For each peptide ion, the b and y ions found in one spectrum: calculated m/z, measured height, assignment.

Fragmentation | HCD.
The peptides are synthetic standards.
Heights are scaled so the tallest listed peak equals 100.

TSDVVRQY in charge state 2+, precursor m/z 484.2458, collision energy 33
182.0812 12 y(1)
189.0870 26 b(2)
304.1139 24 b(3)
310.1397 4 y(2)
403.1823 5 b(4)
466.2408 28 y(3)
565.3093 63 y(4)
658.3519 4 b(6)
664.3777 49 y(5)
779.4046 100 y(6)
786.4105 3 b(7)
866.4366 35 y(7)

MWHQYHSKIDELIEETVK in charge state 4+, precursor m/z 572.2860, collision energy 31
147.1128 19 y(1)
246.1812 11 y(2)
292.1259 2 b(4)(2+)
318.1271 11 b(2)
347.2289 14 y(3)
359.7027 6 y(6)(2+)
442.1870 2 b(6)(2+)
455.1860 16 b(3)
476.2715 20 y(4)
485.8873 1 b(11)(3+)
523.5820 5 b(12)(3+)
561.2767 2 b(13)(3+)
583.2446 7 b(4)
605.3141 100 y(5)
657.0057 14 y(16)(3+)
663.8060 12 b(10)(2+)
714.0104 4 b(17)(3+)
718.3981 51 y(6)
719.0321 7 y(17)(3+)
728.3273 31 b(11)(2+)
746.3079 4 b(5)
784.8694 39 b(12)(2+)
831.4822 9 y(7)
841.4114 2 b(13)(2+)
852.4462 2 y(14)(2+)
960.5248 5 y(8)
970.3988 2 b(7)
1075.5518 5 y(9)
1188.6359 1 y(10)

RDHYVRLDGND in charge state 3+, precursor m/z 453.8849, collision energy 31
134.0448 42 y(1)
205.1008 31 b(3)(2+)
248.0877 3 y(2)
272.1353 35 b(2)
286.6324 14 b(4)(2+)
336.1666 3 b(5)(2+)
409.1942 85 b(3)
414.2172 21 b(6)(2+)
470.7592 4 b(7)(2+)
528.2727 62 b(8)(2+)
544.7596 2 y(9)(2+)
556.7834 80 b(9)(2+)
572.2576 9 b(4)
613.8049 100 b(10)(2+)
671.3260 5 b(5)
689.3213 5 y(6)
788.3897 7 y(7)
951.4531 3 y(8)

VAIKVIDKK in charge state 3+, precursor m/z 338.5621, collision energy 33
147.1128 57 y(1)
171.1128 18 b(2)
275.2078 100 y(2)
284.1969 2 b(3)
365.7447 23 y(6)(2+)
390.2347 52 y(3)
412.2918 37 b(4)
422.2867 6 y(7)(2+)
457.8053 7 y(8)(2+)
503.3188 58 y(4)
511.3603 2 b(5)
602.3872 85 y(5)
730.4822 58 y(6)

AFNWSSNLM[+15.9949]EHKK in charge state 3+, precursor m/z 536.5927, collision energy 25
147.1128 2 y(1)
219.1128 19 b(2)
333.1557 6 b(3)
412.2667 1 y(3)
501.7555 5 y(8)(2+)
519.2350 2 b(4)
545.2715 31 y(9)(2+)
638.3112 35 y(10)(2+)
688.3447 2 y(5)
695.3326 100 y(11)(2+)
768.8668 7 y(12)(2+)
1002.5037 2 y(8)
1089.5358 5 y(9)

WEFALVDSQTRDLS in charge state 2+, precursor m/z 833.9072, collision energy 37
316.1292 100 b(2)
463.1976 29 b(3)
490.2620 9 y(4)
534.2347 8 b(4)
591.3097 11 y(5)
647.3188 3 b(5)
719.3682 9 y(6)
806.4003 95 y(7)
921.4272 61 y(8)
1020.4956 64 y(9)
1133.5797 51 y(10)
1204.6168 35 y(11)
1333.6536 3 b(11)
1351.6852 37 y(12)
1480.7278 8 y(13)

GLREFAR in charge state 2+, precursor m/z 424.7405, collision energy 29
171.1128 32 b(2)
175.1190 100 y(1)
246.1561 14 y(2)
327.2139 22 b(3)
339.6877 17 y(5)(2+)
393.2245 53 y(3)
396.2298 5 y(6)(2+)
456.2565 23 b(4)
522.2671 96 y(4)
603.3250 43 b(5)
674.3621 88 b(6)

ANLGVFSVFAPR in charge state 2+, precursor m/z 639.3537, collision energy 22
186.0873 45 b(2)
272.1717 28 y(2)
299.1714 23 b(3)
343.2088 27 y(3)
356.1928 20 b(4)
455.2613 40 b(5)
490.2773 32 y(4)
546.8137 23 y(10)(2+)
589.3456 14 y(5)
602.3297 7 b(6)
603.8351 2 y(11)(2+)
676.3777 36 y(6)
689.3617 3 b(7)
788.4301 3 b(8)
823.4461 100 y(7)
922.5145 14 y(8)
935.4985 3 b(9)
979.5359 43 y(9)
1006.5356 3 b(10)
1092.6200 8 y(10)

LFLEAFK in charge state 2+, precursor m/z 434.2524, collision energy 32
147.1128 24 y(1)
261.1598 35 b(2)
294.1812 44 y(2)
365.2183 46 y(3)
377.7103 2 y(6)(2+)
494.2609 32 y(4)
607.3450 100 y(5)
754.4134 57 y(6)

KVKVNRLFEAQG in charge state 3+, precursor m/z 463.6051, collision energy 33
204.0979 6 y(2)
228.1707 14 b(2)
356.2656 2 b(3)
363.2427 7 b(6)(2+)
419.7847 5 b(7)(2+)
493.3189 19 b(8)(2+)
557.8402 81 b(9)(2+)
593.3588 100 b(10)(2+)
657.3881 5 b(11)(2+)
1114.6731 1 b(9)

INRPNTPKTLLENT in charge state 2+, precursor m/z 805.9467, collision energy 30
120.0655 5 y(1)
228.1343 7 b(2)
234.1084 25 y(2)
363.1510 14 y(3)
384.2354 79 b(3)
461.2669 7 b(8)(2+)
476.2351 8 y(4)
511.7907 45 b(9)(2+)
568.3328 38 b(10)(2+)
595.3311 15 b(5)
624.8748 42 b(11)(2+)
689.3961 52 b(12)(2+)
696.3787 100 b(6)
746.4175 69 b(13)(2+)
915.5146 19 y(8)
921.5265 48 b(8)
1022.5742 29 b(9)
1135.6582 32 b(10)
1227.6580 14 y(11)
1248.7423 37 b(11)
1377.7849 13 b(12)

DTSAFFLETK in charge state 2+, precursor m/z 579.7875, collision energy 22
147.1128 6 y(1)
217.0819 100 b(2)
248.1605 20 y(2)
304.1139 21 b(3)
375.1510 19 b(4)
377.2031 18 y(3)
392.7156 7 y(6)(2+)
428.2342 1 y(7)(2+)
471.7502 37 y(8)(2+)
490.2871 20 y(4)
522.2195 10 b(5)
522.2740 8 y(9)(2+)
637.3555 53 y(5)
669.2878 5 b(6)
782.3719 4 b(7)
784.4240 85 y(6)
855.4611 81 y(7)
942.4931 100 y(8)
1043.5408 5 y(9)

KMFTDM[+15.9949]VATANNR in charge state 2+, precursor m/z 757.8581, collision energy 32
175.1190 36 y(1)
260.1427 9 b(2)
407.2112 18 b(3)
474.2419 27 y(4)
575.2896 55 y(5)
623.2858 36 b(5)
646.3267 100 y(6)
745.3951 73 y(7)
892.4305 45 y(8)
1007.4575 18 y(9)
1108.5051 45 y(10)
1255.5736 55 y(11)
1386.6140 9 y(12)

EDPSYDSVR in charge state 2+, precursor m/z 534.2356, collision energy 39
175.1190 19 y(1)
245.0768 6 b(2)
274.1874 4 y(2)
361.2194 44 y(3)
412.2009 19 y(7)(2+)
476.2463 32 y(4)
639.3097 47 y(5)
726.3417 100 y(6)
823.3945 43 y(7)